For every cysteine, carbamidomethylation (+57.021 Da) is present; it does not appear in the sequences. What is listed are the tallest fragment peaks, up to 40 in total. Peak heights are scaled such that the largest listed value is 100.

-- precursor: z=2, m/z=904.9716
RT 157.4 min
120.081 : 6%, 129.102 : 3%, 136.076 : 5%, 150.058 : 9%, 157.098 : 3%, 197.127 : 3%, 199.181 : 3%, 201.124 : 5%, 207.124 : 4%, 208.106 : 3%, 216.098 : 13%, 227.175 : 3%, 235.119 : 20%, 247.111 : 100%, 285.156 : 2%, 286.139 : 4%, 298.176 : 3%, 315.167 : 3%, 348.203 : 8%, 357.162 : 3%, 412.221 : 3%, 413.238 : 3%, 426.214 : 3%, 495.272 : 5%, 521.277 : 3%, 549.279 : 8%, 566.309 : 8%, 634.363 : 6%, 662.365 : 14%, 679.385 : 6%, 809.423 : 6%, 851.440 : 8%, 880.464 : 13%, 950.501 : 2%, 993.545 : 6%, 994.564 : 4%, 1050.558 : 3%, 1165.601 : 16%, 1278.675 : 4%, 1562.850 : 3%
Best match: TNVPHIFAIGDIVGQPM, high, 99%
PTMs: none | Chemical formula: C82H129N21O23S | Calculated mass: 1807.9291 Da | Backbone bonds with an ion: 13 of 16 | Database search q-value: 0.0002 | Species: Proteus mirabilis | Cleavage: one end was not made by the enzyme | Residues the ladder does not order: T1-N2, V13-Q15
Labelled peaks:
| m/z | ion |
|---|---|
| 120.081 | immonium F |
| 129.102 | internal-VG-CO |
| 150.058 | y1 |
| 157.098 | internal-VG |
| 197.127 | internal-VP |
| 207.124 | internal-PH-CO |
| 216.098 | b2 |
| 235.119 | internal-PH |
| 247.111 | y2 |
| 285.156 | internal-VGQ |
| 286.139 | internal-IGD |
| 315.167 | b3 |
| 348.203 | internal-PHI |
| 357.162 | y3-H2O |
| 412.221 | b4 |
| 495.272 | internal-PHIF |
| 549.279 | b5 |
| 566.309 | internal-PHIFA |
| 634.363 | a6 |
| 662.365 | b6 |
| 809.423 | b7 |
| 880.464 | b8 |
| 993.545 | b9 |
| 1050.558 | b10 |
| 1165.601 | b11 |
| 1278.675 | b12 |
| 1562.850 | b15 |

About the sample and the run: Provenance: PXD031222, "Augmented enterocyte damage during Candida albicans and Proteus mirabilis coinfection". Species in the dataset: Candida albicans and Proteus mirabilis HI4320. Digestion: trypsin. The instrument was Q Exactive HF.